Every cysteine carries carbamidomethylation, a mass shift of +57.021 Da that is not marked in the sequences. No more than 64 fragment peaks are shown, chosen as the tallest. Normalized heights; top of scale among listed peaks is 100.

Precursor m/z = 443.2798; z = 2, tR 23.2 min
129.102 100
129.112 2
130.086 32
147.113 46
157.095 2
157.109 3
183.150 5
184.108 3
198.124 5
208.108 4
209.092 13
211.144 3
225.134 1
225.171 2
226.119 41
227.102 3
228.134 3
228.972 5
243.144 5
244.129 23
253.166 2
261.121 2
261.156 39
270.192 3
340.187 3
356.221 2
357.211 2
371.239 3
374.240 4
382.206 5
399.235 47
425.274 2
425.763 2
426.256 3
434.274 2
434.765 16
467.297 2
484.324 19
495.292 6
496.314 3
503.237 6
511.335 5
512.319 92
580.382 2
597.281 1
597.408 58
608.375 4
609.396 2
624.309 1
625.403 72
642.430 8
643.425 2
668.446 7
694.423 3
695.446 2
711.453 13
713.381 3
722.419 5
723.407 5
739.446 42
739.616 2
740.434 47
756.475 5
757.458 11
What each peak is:
| m/z | ion |
|---|---|
| 129.102 | y1-H2O |
| 129.112 | a1 |
| 130.086 | y1-NH3 |
| 147.113 | y1 |
| 228.134 | internal-LN |
| 243.144 | y2-H2O |
| 244.129 | y2-NH3 |
| 253.166 | b2-NH3 |
| 261.156 | y2 |
| 270.192 | b2 |
| 356.221 | y6-H2O^2 |
| 357.211 | y3-NH3 |
| 371.239 | a3 |
| 374.240 | y3 |
| 382.206 | b3-NH3 |
| 399.235 | b3 |
| 434.274 | prec-H2O^2 |
| 434.765 | prec-NH3^2 |
| 484.324 | a4 |
| 495.292 | b4-NH3 |
| 512.319 | b4 |
| 597.408 | a5 |
| 608.375 | b5-NH3 |
| 625.403 | b5 |
| 711.453 | a6 |
| 722.419 | b6-NH3 |
| 739.446 | b6 |
Proposed sequence: RLEILNK
How sure: almost certain
Also possible: -
Modifications: none | Molecular formula: C39H72N12O11 | Error: +0.8 ppm | Matched intensity: 75% | Backbone bonds with an ion: 5 of 6 | Order not shown by the fragments: R1-L2

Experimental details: Experimental condition: organism: Metallosphaera javensis; material: whole cells; treatment: none (host monoculture). The digesting enzyme was trypsin. The peptide ions were fragmented by HCD; the mass spectrometer was Orbitrap Exploris 480.